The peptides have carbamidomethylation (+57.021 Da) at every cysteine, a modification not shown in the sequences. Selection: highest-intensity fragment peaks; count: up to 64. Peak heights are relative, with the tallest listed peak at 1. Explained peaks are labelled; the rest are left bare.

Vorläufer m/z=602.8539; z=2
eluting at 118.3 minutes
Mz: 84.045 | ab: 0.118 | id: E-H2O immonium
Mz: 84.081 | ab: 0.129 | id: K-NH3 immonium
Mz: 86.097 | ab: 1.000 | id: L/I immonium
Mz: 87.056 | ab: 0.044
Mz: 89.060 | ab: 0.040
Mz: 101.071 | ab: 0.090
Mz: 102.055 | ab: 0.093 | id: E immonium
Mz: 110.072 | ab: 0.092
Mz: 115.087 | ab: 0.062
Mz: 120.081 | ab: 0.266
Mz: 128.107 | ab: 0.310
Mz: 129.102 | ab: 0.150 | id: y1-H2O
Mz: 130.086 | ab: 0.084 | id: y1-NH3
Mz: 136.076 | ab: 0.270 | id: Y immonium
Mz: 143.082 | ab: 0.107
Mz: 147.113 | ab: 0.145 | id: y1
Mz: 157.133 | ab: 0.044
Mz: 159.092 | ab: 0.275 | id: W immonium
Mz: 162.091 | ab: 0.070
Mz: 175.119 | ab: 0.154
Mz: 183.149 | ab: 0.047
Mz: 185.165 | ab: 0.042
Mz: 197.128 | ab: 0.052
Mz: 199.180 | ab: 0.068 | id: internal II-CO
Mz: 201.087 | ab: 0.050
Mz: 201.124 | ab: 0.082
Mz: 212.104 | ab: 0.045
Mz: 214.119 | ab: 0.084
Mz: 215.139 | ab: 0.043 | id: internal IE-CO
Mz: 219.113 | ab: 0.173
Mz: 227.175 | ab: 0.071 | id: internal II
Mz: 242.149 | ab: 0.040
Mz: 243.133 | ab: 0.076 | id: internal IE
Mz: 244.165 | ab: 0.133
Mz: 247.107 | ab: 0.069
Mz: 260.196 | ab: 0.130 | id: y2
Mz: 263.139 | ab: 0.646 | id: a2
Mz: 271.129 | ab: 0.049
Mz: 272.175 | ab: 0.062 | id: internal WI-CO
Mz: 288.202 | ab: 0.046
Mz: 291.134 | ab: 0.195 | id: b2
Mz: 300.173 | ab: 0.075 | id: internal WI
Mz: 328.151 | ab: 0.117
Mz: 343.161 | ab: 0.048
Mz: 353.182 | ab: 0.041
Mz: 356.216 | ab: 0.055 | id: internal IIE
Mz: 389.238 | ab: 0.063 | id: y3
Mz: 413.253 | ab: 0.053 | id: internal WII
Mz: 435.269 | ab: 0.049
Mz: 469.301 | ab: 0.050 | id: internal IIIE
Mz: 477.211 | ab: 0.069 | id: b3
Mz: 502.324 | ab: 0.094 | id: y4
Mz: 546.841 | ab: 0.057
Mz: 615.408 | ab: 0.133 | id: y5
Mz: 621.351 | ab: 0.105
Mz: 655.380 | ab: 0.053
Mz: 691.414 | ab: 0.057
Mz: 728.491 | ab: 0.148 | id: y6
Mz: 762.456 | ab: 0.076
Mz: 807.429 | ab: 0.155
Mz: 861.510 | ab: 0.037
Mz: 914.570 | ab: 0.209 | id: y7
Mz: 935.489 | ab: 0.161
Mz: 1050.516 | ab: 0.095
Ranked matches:
- (+26)-TYWIIIELK | 75%

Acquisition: Derived from Homo sapiens. enzyme=trypsin. Instrument and fragmentation method: Q Exactive Plus, HCD.